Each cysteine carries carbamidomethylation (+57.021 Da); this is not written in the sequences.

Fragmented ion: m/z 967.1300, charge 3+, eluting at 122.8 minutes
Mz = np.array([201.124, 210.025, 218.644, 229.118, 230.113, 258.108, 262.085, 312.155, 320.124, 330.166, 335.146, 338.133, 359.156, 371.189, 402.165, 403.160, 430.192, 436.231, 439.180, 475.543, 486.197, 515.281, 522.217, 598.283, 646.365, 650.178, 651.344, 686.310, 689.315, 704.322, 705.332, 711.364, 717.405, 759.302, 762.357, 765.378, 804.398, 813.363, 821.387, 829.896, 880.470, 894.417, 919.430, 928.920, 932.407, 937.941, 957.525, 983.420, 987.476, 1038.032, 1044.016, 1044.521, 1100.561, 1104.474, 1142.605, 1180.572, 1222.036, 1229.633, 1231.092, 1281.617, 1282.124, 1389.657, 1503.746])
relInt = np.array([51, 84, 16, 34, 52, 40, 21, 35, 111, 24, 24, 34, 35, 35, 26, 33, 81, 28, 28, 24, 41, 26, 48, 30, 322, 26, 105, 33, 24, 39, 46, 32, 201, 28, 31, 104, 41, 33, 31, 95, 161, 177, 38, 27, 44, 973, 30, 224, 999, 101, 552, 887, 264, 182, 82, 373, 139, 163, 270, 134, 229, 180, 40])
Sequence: SSYTTCLLVSEENDELIEVEEQRR
Certainty: 90%
Modifications: only the fixed ones | Monoisotopic mass: 2898.3553 Da | Error: +4.4 ppm | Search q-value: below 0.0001 | Taxon: Caenorhabditis elegans | Observed mass: 2898.368 Da | Order taken from the database: S1-Y3, N13-R24
Fragment ions: 201.124 -> internal-EV-CO, 229.118 -> internal-EV, 230.113 -> internal-EQ-CO, 258.108 -> internal-EQ, 262.085 -> internal-TC, 320.124 -> b3-H2O, 338.133 -> b3, 439.180 -> b4, 522.217 -> b5-H2O, 765.378 -> y12++, 821.387 -> y13-NH3++, 829.896 -> y13++, 894.417 -> y14++, 928.920 -> y15-H2O++, 937.941 -> y15++, 987.476 -> y16++, 1044.016 -> y17++, 1044.521 -> y17++ M+1, 1100.561 -> y18++, 1180.572 -> y19++, 1231.092 -> y20++, 1281.617 -> y21++, 1282.124 -> y21++ M+1

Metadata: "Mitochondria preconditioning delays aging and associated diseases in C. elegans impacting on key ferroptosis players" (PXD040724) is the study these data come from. organism=Caenorhabditis elegans. Sample details: material: whole worms; extract: tryptic digest of worm lysate. Cleavage enzyme: trypsin. Run on Q Exactive.